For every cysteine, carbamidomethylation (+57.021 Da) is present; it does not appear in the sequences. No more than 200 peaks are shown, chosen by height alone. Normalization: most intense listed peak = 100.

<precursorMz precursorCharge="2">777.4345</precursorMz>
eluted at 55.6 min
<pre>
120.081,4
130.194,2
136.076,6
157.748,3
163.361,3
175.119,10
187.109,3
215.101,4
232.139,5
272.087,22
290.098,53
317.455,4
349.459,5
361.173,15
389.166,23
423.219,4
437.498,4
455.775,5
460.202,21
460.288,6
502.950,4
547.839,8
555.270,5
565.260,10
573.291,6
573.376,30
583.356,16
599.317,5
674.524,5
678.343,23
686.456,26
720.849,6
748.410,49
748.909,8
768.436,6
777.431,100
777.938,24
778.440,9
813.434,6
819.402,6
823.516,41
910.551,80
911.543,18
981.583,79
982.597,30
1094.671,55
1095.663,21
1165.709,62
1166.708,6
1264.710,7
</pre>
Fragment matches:
| m/z | ion |
|---|---|
| 175.12 | y1+ +R |
| 460.29 | y4+ +TAL |
| 573.38 | y5+ +L |
| 686.46 | y6+ +I |
| 823.52 | y7+ +H |
| 910.55 | y8+ +S |
| 455.78 | y8++ |
| 981.58 | y9+ +A |
| 1094.67 | y10+ +L |
| 547.84 | y10++ |
| 1165.71 | y11+ +A |
| 583.36 | y11++ |
| 290.10 | b3+ +SSD |
| 389.17 | b4+ +V |
| 460.20 | b5+ +A |
| 573.29 | b6+ +L |
| 272.09 | b3-H2O+ |
| 361.17 | a4+ |
| 768.44 | precursor-H2O++ |
| 777.43 | precursor++ |
| 187.11 | DV-CO internal |
| 215.10 | DV internal |
| 777.94 | precursor++ M+1 |
| 778.44 | precursor++ M+2 |
| 1166.71 | y11+ M+1 |
Possible peptides:
* SSDVALASHILTALR	firm
Molecular formula: C67H116N20O22; Theoretical neutral mass: 1552.8573 Da; Precursor error: -1.8 ppm; Matched intensity: 75%; Protein's organism: Homo sapiens; Precursor neutral mass: 1552.854 Da; Order taken from the database: S1-D3, T12-L14

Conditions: The sample is from Homo sapiens. Which fragmentation method? HCD.